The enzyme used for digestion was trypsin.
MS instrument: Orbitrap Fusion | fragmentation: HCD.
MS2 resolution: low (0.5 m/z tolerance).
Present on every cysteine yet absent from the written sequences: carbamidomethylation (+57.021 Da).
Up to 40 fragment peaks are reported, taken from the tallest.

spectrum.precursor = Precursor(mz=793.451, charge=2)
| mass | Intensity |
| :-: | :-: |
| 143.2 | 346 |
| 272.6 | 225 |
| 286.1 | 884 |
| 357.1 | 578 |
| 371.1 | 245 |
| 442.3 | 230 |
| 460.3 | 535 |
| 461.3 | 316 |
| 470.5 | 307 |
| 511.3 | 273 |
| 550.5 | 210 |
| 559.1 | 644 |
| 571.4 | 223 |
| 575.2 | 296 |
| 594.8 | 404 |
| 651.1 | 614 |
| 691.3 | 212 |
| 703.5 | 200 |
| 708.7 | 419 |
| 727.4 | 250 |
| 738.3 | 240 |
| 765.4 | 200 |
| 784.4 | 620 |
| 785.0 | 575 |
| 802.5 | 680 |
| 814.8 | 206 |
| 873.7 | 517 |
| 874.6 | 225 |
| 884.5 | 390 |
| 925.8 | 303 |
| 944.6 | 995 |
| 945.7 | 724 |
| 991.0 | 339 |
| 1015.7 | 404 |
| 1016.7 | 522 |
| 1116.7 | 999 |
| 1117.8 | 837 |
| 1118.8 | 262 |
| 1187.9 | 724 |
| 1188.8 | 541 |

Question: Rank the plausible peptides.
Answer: GIDLATAAAVKDITAR
Confidence: secure, 99%

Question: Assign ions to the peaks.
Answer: a_2 (143.2), b_3 (286.1), a_4 (371.1), a_5 or y_4-H2O (442.3), y_4 (460.3), b_5 (470.5), y_11 2+ (559.1), b_6 (571.4), y_5 (575.2), y_13 2+ (651.1), y_6 (703.5), y_14 2+ (708.7), y_15 2+ (765.4), y_7 (802.5), y_8 (873.7), y_8 isotope (874.6), y_9 (944.6), y_9 isotope (945.7), y_10 (1015.7), y_11 (1116.7), y_11 isotope (1117.8), y_12 (1187.9), y_12 isotope (1188.8)

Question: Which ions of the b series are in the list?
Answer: b3, b5 and b6.

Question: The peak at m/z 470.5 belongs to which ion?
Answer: m/z 470.5 = b_5; the first 5 residues (GIDLA), charge 1+.